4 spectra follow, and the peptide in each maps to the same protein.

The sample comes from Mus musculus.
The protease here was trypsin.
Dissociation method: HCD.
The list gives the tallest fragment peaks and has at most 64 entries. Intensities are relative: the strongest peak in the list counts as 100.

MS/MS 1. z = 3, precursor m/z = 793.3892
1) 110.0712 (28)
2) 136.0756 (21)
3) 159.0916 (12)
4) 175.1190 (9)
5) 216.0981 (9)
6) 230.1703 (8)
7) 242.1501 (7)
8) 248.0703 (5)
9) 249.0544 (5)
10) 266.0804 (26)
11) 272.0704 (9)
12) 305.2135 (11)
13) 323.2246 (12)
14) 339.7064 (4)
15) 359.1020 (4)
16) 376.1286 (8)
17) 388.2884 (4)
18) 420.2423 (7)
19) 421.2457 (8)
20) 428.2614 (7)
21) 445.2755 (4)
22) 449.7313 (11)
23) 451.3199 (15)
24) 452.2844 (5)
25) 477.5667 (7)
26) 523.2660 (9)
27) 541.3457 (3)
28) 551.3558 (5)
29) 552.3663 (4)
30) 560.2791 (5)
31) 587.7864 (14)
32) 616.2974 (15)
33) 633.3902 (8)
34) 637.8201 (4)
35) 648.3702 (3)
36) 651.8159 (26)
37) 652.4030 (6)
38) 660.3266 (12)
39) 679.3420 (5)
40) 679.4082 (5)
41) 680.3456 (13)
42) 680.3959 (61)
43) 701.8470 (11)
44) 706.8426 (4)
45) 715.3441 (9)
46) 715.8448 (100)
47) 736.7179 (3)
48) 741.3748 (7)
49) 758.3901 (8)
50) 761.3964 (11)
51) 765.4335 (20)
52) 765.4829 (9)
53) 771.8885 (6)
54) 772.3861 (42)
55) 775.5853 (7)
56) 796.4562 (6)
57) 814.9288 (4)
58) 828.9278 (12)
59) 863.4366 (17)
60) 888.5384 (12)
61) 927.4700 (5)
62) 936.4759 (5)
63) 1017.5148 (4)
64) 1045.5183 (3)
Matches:
1. (tmtpro)-MTSHHFEGAQILSQLQC(cam)S (confidence 99%)
Matched peaks: {"110.0712": "imm. H", "216.0981": "internal SQ", "242.1501": "internal QI", "248.0703": "y2-H2O+", "266.0804": "y2+", "305.2135": "intact tag", "376.1286": "y3-H2O+", "449.7313": "b5++", "523.2660": "b6++", "587.7864": "b7++", "616.2974": "b8++", "651.8159": "b9++", "706.8426": "b10-H2O++", "715.8448": "b10++", "761.3964": "b4+", "772.3861": "b11++", "828.9278": "b12++", "863.4366": "b13-H2O++", "927.4700": "b14-H2O++", "936.4759": "b14++", "1045.5183": "b6+"}

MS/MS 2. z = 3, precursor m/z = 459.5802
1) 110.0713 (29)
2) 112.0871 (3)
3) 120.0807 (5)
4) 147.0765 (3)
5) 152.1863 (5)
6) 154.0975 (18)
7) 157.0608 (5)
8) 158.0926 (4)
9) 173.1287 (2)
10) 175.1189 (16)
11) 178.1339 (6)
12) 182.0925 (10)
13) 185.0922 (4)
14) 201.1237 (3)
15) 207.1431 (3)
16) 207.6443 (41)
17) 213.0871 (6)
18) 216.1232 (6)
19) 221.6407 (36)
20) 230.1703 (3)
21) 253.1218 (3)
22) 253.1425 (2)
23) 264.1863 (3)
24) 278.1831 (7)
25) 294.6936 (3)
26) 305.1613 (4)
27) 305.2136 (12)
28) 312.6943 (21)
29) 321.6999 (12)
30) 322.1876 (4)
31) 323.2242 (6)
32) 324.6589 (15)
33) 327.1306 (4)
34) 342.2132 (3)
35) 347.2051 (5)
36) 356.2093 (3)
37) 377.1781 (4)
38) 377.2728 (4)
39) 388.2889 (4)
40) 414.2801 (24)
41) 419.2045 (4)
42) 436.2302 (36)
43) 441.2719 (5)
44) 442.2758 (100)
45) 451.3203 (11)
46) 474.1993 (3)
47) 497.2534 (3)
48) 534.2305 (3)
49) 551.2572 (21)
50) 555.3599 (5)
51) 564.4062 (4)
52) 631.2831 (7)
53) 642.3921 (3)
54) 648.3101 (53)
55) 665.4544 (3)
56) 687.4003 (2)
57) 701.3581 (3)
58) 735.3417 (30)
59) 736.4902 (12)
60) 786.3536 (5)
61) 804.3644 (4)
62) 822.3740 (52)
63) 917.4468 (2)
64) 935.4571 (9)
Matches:
1. (tmtpro)-HLSSPDNFR (confidence 99%)
Matched peaks: {"110.0713": "imm. H", "112.0871": "imm. R-NH3", "120.0807": "imm. F", "158.0926": "y1-NH3+", "173.1287": "internal LS-CO", "175.1189": "y1+", "185.0922": "internal SP", "201.1237": "internal LS", "213.0871": "internal PD", "221.6407": "b1++", "278.1831": "b2++", "305.1613": "y2-NH3+", "305.2136": "intact tag", "312.6943": "b3-H2O++", "321.6999": "b3++", "322.1876": "y2+", "324.6589": "y5++", "327.1306": "internal PDN", "356.2093": "b4-H2O++", "414.2801": "a1+", "419.2045": "y3-NH3+", "436.2302": "y3+", "442.2758": "b1+", "474.1993": "internal PDNF", "534.2305": "y4-NH3+", "551.2572": "y4+", "555.3599": "b2+", "631.2831": "y5-NH3+", "642.3921": "b3+", "648.3101": "y5+", "735.3417": "y6+", "804.3644": "y7-H2O+", "822.3740": "y7+", "917.4468": "y8-H2O+", "935.4571": "y8+"}

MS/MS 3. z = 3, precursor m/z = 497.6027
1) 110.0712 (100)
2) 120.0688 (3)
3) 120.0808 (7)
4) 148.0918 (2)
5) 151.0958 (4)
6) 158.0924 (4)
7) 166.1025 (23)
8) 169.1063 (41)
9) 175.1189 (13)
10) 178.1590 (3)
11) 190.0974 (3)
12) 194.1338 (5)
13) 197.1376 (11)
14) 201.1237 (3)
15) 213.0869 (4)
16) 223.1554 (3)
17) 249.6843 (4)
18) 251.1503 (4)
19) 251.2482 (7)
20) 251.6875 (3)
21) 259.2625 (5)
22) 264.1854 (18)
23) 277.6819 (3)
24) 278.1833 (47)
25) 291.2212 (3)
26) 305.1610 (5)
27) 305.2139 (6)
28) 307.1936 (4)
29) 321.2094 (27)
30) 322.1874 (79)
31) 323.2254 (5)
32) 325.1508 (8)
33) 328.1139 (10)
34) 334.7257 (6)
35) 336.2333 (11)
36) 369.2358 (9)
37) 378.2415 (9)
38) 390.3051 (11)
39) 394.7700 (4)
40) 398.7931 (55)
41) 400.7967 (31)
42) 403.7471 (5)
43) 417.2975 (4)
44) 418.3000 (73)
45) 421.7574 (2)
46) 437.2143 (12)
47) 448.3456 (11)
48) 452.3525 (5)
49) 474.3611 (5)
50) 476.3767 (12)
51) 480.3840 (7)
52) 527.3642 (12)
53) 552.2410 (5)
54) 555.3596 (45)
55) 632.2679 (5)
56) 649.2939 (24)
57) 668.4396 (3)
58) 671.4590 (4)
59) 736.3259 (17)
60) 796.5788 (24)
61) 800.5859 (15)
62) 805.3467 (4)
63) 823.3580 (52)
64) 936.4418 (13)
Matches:
1. (tmtpro)-LHLSSPDN(deam)FR (confidence 99%)
Matched peaks: {"110.0712": "imm. H", "120.0808": "imm. F", "158.0924": "y1-NH3+", "175.1189": "y1+", "201.1237": "internal LS", "213.0869": "internal PD", "223.1554": "internal HL-CO", "251.1503": "internal HL", "278.1833": "b2++", "305.1610": "y2-NH3+", "305.2139": "intact tag", "322.1874": "y2+", "325.1508": "y5++", "328.1139": "internal PDN(deam)", "334.7257": "b3++", "369.2358": "b4-H2O++", "378.2415": "b4++", "390.3051": "a1+", "418.3000": "b1+", "421.7574": "b5++", "437.2143": "y3+", "527.3642": "a2+", "552.2410": "y4+", "555.3596": "b2+", "632.2679": "y5-NH3+", "649.2939": "y5+", "668.4396": "b3+", "736.3259": "y6+", "805.3467": "y7-H2O+", "823.3580": "y7+", "936.4418": "y8+"}

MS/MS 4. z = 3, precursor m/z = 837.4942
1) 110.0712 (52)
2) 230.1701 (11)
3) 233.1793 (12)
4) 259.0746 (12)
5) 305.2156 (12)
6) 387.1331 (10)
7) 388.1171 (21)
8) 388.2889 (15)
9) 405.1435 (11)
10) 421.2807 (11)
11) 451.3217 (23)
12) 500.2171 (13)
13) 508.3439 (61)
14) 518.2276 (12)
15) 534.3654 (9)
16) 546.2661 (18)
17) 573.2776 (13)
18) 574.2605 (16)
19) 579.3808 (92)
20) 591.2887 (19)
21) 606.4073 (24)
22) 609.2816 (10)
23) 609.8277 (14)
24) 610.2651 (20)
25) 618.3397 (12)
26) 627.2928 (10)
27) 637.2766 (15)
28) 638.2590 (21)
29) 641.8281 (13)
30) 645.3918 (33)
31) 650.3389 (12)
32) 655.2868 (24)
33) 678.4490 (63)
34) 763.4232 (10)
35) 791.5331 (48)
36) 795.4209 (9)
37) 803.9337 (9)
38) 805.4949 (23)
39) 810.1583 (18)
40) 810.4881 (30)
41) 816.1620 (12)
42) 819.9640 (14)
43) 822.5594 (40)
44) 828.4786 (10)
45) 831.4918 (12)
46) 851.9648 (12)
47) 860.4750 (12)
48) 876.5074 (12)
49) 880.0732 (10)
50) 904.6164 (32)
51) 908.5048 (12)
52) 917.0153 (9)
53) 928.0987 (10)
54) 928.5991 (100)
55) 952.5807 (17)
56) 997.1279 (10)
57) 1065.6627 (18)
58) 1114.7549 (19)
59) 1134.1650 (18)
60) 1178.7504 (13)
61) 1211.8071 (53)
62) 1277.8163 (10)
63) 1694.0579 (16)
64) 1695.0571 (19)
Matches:
1. QM(ox)ELHPDK(tmtpro)PPILLVAGK(tmtpro) (confidence 99%)
Matched peaks: {"110.0712": "imm. H", "259.0746": "b2-NH3+", "305.2156": "intact tag", "387.1331": "b3-H2O+", "388.1171": "b3-NH3+", "405.1435": "b3+", "421.2807": "internal PPIL", "451.3217": "y1+", "500.2171": "b4-H2O+", "508.3439": "y2+", "518.2276": "b4+", "534.3654": "internal PPILL", "579.3808": "y3+", "591.2887": "b5-CH4SO+", "606.4073": "y9++", "627.2928": "a5+", "637.2766": "b5-H2O+", "638.2590": "b5-NH3+", "641.8281": "b8-NH3++", "645.3918": "internal PDK(tmtpro)", "650.3389": "b8++", "655.2868": "b5+", "678.4490": "y4+", "791.5331": "y5+", "795.4209": "b11-NH3++", "803.9337": "b11++", "816.1620": "precursor-CH4SO+++", "822.5594": "y10++", "831.4918": "precursor-H2O+++", "851.9648": "b12-NH3++", "860.4750": "b12++", "880.0732": "y11++", "904.6164": "y6+", "908.5048": "b13-NH3++", "917.0153": "b13++", "928.5991": "y12++", "952.5807": "internal PDK(tmtpro)PPI", "997.1279": "y13++", "1114.7549": "y8+", "1211.8071": "y9+"}

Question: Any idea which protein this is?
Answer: Unconventional myosin-VI (Myo6, Q64331).

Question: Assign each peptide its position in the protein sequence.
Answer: LHLSSPDNFR (263-272), HLSSPDNFR (264-272), MTSHHFEGAQILSQLQCS (675-692), QMELHPDKPPILLVAGK (1182-1198).

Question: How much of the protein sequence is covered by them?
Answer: 45 of 1262 residues covered (4%).